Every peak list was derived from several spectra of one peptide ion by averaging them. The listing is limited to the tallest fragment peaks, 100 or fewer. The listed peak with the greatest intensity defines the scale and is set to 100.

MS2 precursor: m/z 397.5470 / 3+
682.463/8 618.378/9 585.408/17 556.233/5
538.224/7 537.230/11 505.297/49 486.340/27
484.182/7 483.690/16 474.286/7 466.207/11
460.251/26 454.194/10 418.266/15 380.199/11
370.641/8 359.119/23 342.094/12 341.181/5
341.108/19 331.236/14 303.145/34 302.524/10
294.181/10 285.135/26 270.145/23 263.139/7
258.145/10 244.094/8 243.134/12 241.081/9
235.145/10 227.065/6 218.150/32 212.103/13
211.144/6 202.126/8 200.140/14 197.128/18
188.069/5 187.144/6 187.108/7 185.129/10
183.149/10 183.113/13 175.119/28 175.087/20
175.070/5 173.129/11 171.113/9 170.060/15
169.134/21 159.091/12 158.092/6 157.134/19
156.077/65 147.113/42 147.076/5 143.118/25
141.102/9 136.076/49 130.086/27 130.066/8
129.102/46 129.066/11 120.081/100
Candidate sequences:
1. QDDLTISSLAK, 0.99
Modifications: none; Elemental formula: C50H87N13O20; Calculated mass: 1189.6190 Da; Bond coverage: 8 of 10; Organism: Escherichia coli
Fragment assignments: 129.102: y1-H2O; 130.086: y1-NH3; 147.113: y1; 200.140: y2-H2O; 218.150: y2; 227.065: b2-NH3; 244.094: b2; 331.236: y3; 341.108: b3-H2O; 342.094: b3-NH3; 359.119: b3; 418.266: y4; 454.194: b4-H2O; 505.297: y5; 556.233: b5-NH3; 618.378: y6

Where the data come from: Organism: Escherichia coli. The fragmentation method was HCD.